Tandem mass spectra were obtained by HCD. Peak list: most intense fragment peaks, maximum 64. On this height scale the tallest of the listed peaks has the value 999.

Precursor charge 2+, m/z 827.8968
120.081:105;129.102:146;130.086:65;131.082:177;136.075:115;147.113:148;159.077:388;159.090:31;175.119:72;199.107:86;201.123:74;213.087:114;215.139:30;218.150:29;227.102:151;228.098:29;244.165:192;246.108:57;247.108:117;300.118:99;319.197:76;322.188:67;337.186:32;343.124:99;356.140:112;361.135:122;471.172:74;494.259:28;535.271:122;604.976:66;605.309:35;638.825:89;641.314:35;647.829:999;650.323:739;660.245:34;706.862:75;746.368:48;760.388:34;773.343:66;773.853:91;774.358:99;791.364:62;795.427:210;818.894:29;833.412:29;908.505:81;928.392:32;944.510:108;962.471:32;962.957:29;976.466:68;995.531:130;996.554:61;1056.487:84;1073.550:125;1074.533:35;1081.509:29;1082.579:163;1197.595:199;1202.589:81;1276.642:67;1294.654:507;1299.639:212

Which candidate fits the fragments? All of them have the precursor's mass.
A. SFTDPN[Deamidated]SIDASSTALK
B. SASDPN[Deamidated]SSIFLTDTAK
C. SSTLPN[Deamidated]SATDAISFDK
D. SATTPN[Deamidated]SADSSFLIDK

B, peptide SASDPN[Deamidated]SSIFLTDTAK.

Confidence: very high, 99%
Peak labels: 147.113 = y(1), 218.150 = y(2), 319.197 = y(3), 535.271 = y(5), 795.427 = y(7), 908.505 = y(8), 995.531 = y(9), 1082.579 = y(10), 1197.595 = y(11), 1294.654 = y(12), 647.829 = y(12)²⁺, 159.077 = b(2), 246.108 = b(3), 361.135 = b(4), 660.245 = b(7), 129.102 = y(1)-H2O, 130.086 = y(1)-NH3, 201.123 = y(2)-NH3, 1276.642 = y(12)-H2O, 638.825 = y(12)-H2O²⁺, 228.098 = b(3)-H2O, 343.124 = b(4)-H2O, 131.082 = a(2), 818.894 = prec-H2O²⁺, 213.087 = int DP, 215.139 = int LT, 300.118 = int SDP, 120.081 = imm F